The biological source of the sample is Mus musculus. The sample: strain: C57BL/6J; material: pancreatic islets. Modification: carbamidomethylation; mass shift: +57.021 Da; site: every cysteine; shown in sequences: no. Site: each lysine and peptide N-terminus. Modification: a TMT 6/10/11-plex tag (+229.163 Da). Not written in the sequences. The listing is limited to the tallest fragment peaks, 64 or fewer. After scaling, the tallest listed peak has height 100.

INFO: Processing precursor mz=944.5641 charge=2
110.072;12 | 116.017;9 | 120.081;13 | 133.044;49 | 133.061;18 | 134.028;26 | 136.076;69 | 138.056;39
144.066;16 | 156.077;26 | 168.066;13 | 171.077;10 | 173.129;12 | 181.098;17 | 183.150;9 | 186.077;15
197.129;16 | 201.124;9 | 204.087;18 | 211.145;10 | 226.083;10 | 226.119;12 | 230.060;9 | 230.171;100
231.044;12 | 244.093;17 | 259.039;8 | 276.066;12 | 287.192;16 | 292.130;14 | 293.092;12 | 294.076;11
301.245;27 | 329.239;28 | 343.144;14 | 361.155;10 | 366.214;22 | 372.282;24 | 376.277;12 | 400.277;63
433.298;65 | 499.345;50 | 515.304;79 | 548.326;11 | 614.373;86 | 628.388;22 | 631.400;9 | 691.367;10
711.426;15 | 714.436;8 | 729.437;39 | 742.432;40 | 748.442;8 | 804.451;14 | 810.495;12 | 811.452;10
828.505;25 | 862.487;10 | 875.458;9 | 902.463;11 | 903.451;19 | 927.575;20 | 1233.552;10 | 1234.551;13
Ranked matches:
* VAN(+0.98)LTVVVNSLDGK	very high
PTMs: deamidation on N3
Molecular formula: C78[13C]8H148N18[15N]2O26
Mass error: +2.8 ppm
Explained intensity: 39%
Cleavages seen: 12 of 13
Source protein: Fibroleukin (Fgl2, P12804)
Taxon: Mus musculus
Measured neutral mass: 1887.114 Da
Order taken from the database: S10-L11
Assignments: {"whole tag": 230.171, "a1+": 301.245, "b1+": 329.239, "a2+": 372.282, "y1+": 376.277, "b2+": 400.277, "y2+": 433.298, "b3+": 515.304, "y3+": 548.326, "b4+": 628.388, "b5-H2O+": 711.426, "b5+": 729.437, "y5+": 748.442, "b6-H2O+": 810.495, "b6+": 828.505, "y6+": 862.487, "b7+": 927.575}